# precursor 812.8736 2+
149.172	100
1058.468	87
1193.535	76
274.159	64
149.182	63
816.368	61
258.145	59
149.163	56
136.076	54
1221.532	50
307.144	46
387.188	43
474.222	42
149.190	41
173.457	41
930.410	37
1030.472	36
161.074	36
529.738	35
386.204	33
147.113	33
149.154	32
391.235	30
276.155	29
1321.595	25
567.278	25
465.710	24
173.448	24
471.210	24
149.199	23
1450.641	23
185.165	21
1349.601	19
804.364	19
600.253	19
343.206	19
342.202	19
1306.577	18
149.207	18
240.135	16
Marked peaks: y1 147.113 | y2 276.155 | y4 567.278 | b6 816.368 | b7 930.410 | b7^2 465.710 | b8 1058.468 | b8^2 529.738 | b9 1221.532 | b10 1349.601 | y2-H2O 258.145 | y3-H2O 386.204 | y3-NH3 387.188 | y10-NH3 1306.577 | a1 161.074 | a2 274.159 | a8 1030.472 | a9 1193.535 | a10 1321.595 | p-NH3^2 804.364 | imm Y 136.076
Peptide call: [+57.0215]-MLNREDNQYQEK, probability 65%
Precursor neutral mass: 1623.733 Da

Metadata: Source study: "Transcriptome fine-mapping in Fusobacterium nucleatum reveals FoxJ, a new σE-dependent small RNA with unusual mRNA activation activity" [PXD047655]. The sample is from Fusobacterium nucleatum subsp. nucleatum ATCC 23726. Sample conditions: strain: ATCC 23726; material: cells; genome: NZ_CP028109.1. Digest: trypsin. Mass spectrometer Orbitrap Fusion, fragmentation HCD.